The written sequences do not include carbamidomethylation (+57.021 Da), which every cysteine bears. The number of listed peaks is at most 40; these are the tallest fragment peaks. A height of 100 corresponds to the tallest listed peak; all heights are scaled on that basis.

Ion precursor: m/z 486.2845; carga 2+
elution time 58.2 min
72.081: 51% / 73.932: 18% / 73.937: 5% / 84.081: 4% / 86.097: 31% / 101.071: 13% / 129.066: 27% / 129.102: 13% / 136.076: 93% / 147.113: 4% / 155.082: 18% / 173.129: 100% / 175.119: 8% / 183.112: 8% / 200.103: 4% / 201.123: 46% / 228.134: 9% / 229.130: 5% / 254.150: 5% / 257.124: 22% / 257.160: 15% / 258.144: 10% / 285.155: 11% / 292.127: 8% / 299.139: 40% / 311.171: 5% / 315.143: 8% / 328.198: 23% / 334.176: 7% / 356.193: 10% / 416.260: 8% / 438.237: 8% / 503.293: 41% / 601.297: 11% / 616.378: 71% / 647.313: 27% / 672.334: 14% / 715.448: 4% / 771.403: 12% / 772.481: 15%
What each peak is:
175.119 y1
416.260 y3
503.293 y4
616.378 y5
715.448 y6
129.066 b2
200.103 b3
257.124 b4
356.193 b5
101.071 a2
229.130 a4
328.198 a5
228.134 int. AGV
285.155 int. GAGV
72.081 imm. V
86.097 imm. L/I
Interpretation: AGAGVLSIQR
Est. probability: 0.99
Mods: none | Formula: C41H74N14O13 | Precursor mass error: -1.6 ppm | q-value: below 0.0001 | From protein: Uncharacterized protein (NEMVEDRAFT_v1g242245, A7S1R9) | Location: 315-324 | Species: Nematostella vectensis | Residues the ladder does not order: A1-G2, I8-Q9

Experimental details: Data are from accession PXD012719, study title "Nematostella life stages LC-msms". The material is from Nematostella vectensis. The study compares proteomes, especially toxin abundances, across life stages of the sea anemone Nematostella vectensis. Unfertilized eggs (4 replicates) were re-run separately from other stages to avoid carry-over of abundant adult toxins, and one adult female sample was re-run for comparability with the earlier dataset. The digest was prepared with trypsin. Mass spectrometer Q Exactive, fragmentation HCD.